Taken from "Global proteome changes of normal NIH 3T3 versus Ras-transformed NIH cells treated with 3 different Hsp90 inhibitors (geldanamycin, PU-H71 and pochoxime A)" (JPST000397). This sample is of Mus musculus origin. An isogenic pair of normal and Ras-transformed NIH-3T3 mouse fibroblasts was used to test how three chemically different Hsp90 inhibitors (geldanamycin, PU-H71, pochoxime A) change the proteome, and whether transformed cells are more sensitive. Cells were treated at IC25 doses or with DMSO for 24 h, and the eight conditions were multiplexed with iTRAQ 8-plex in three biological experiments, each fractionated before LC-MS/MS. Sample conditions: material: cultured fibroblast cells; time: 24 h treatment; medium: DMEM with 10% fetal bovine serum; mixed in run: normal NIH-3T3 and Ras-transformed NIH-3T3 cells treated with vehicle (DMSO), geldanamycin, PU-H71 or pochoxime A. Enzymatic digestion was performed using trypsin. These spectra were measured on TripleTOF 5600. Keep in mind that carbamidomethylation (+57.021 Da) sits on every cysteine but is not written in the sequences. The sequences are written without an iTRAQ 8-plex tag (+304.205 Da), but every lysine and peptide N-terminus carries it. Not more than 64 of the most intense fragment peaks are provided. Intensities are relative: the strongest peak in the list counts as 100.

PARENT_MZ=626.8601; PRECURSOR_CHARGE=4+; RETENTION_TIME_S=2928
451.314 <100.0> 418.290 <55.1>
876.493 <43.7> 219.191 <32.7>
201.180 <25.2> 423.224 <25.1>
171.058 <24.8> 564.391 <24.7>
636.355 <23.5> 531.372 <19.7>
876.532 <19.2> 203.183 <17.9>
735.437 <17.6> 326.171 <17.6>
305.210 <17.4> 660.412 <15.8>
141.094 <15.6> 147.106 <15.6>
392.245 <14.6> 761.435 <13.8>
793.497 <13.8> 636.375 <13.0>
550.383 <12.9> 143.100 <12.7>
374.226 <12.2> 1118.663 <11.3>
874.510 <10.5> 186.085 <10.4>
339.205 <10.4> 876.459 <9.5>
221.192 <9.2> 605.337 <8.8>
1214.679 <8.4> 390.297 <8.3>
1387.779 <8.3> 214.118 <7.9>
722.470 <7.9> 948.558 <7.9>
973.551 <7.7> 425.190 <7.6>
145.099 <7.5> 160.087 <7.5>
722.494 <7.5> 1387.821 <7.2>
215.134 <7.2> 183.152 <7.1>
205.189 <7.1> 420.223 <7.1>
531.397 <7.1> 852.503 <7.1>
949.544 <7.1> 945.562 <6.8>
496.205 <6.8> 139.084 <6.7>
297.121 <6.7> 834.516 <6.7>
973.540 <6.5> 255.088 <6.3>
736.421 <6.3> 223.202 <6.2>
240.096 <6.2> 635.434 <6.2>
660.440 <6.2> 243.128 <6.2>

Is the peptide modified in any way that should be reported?
No modification to report.

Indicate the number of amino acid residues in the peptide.
Peptide length = 18 residues.

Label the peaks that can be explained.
{"451.314": "y1", "564.391": "y2", "635.434": "y3", "722.470": "y4", "793.497": "y5", "418.290": "b1", "531.372": "b2", "660.412": "b3", "876.493": "b5", "973.551": "b6", "1214.679": "b8", "390.297": "a1", "305.210": "intact tag"}

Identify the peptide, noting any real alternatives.
ILETDPLQQGQALASALK (confidence 0.90)

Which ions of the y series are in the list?
y1, y2, y3, y4 and y5.